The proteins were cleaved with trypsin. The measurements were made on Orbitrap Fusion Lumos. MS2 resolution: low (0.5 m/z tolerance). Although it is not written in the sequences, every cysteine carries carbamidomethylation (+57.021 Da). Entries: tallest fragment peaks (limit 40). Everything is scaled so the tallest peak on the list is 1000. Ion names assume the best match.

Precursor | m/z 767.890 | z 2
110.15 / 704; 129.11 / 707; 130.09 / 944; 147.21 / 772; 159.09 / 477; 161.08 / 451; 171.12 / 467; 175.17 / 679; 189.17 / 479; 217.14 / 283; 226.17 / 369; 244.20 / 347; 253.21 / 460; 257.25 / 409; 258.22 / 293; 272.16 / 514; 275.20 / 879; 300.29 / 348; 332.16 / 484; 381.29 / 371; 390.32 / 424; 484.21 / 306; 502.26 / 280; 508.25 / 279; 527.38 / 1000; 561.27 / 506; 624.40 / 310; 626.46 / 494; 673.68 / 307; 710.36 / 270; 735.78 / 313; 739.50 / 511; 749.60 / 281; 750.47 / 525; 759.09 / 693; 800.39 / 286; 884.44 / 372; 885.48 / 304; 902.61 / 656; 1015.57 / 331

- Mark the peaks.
  147.21	y1 +K
275.20	y2 +K
390.32	y3 +D
527.38	y4 +H
626.46	y5 +V
739.50	y6 +L
902.61	y7 +Y
1015.57	y8 +L
508.25	y8++
189.17	b2 +ST
257.25	y2-H2O
171.12	b2-H2O
272.16	b3-H2O
502.26	b5-H2O
161.08	a2
759.09	p-H2O++
110.15	Imm-H

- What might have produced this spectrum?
  * STTDDLYLVHDKK, probability 0.99

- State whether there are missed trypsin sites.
  1 in total, after K12.

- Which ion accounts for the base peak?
  m/z 527.38 is due to y4, that is, the last 4 residues (HDKK), charge 1+.

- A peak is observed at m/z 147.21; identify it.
  The peak at m/z 147.21 comes from y1, that is, the last residue (K), charge 1+.